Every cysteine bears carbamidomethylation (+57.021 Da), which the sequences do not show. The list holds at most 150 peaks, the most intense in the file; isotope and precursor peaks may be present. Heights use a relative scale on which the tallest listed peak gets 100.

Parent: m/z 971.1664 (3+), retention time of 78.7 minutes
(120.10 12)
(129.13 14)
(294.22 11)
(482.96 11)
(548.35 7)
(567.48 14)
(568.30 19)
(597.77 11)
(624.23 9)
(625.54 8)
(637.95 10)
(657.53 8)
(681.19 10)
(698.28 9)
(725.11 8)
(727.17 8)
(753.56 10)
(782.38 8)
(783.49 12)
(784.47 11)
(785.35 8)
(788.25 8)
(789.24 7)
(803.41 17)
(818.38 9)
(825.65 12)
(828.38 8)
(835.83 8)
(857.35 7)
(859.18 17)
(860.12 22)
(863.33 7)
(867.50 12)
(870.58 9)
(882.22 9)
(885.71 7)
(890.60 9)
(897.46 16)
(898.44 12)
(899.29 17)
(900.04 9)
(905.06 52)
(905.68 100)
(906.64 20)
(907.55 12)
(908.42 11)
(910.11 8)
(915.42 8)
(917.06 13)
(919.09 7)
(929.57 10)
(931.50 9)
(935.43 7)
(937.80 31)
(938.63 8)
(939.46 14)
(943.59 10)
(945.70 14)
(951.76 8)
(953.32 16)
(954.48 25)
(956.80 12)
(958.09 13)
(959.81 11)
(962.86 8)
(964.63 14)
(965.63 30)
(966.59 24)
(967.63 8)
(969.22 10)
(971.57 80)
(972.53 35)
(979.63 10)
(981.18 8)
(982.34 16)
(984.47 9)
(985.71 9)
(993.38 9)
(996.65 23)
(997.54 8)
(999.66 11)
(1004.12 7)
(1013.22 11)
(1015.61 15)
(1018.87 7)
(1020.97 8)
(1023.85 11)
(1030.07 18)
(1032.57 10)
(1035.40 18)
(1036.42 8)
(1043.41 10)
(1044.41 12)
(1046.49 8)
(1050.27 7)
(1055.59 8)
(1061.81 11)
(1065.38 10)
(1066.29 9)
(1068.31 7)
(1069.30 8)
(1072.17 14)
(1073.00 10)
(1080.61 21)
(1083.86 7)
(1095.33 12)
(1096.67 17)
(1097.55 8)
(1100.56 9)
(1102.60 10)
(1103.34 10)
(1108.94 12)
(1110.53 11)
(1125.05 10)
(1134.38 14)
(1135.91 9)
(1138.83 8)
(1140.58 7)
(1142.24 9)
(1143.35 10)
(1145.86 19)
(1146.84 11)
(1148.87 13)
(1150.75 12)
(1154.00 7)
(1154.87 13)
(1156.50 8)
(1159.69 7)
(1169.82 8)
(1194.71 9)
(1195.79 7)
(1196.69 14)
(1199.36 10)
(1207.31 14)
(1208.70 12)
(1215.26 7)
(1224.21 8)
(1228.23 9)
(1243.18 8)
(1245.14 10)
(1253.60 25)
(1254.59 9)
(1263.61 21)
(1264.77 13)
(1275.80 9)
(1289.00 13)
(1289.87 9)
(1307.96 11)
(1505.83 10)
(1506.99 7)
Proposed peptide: TPHAEDMAELVIVGGKDIQGSLQDIFK (0.99)
PTMs: none | Formula: C128H207N33O42S | Error: -0.8 ppm | Organism: Homo sapiens | Precursor neutral mass: 2910.477 Da
Peak identities: 294.22 [y2+], 1035.40 [y9+], 1263.61 [y11+], 725.11 [y13++], 1505.83 [y14+], 753.56 [y14++], 965.63 [y18++], 1030.07 [y19++], 905.06 [y25+++], 937.80 [y26+++], 782.38 [b7+], 982.34 [b9+], 1095.33 [b10+], 548.35 [b10++], 597.77 [b11++], 1253.60 [y23++ or b24++], 120.10 [immonium F], 1036.42 [y9+ M+1], 1264.77 [y11+ M+1], 1506.99 [y14+ M+1]

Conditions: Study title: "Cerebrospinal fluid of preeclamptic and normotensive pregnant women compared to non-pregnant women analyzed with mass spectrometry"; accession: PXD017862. Sample from Homo sapiens. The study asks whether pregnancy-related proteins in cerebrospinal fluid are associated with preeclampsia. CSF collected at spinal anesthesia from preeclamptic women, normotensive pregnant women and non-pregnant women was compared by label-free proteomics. Sample details: material: cerebrospinal fluid. The protease used was trypsin. MS instrument: Orbitrap Fusion Lumos | fragmentation: HCD. MS2 resolution: low (0.5 m/z tolerance).